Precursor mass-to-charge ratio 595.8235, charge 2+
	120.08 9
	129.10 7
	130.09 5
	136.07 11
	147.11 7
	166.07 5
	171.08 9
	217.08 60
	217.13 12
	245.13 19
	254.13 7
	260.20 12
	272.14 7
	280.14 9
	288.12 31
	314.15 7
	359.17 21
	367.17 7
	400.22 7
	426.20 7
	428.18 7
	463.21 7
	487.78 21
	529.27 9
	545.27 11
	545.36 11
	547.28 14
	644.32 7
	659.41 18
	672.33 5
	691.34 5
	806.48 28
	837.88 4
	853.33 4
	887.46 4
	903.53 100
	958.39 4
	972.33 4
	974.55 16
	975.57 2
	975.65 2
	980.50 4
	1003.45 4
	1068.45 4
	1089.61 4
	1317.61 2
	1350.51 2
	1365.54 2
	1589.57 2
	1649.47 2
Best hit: TDAPFNSVVLK - confident, 99%
Formula: C54H87N13O17 | Monoisotopic mass: 1189.6343 Da | Mass error: -1.5 ppm | Measured neutral mass: 1189.632 Da | Residues whose order the peaks leave open: S7-V9
Fragment assignments: 903.53 -> y8; 217.08 -> b2; 288.12 -> b3; 806.48 -> y7; 359.17 -> internal PFN; 487.78 -> y9++; 245.13 -> internal PF; 659.41 -> y6; 974.55 -> y9; 260.20 -> y2; 217.13 -> internal PF-CO; 545.36 -> y5; 545.27 -> internal PFNSV; 120.08 -> Imm-F; 129.10 -> y1-H2O; 147.11 -> y1; 367.17 -> b4-H2O; 130.09 -> y1-NH3; 1089.61 -> y10

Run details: Experimental condition: organism: Physcomitrella patens. The digest was prepared with trypsin. The spectra were recorded on TripleTOF 5600.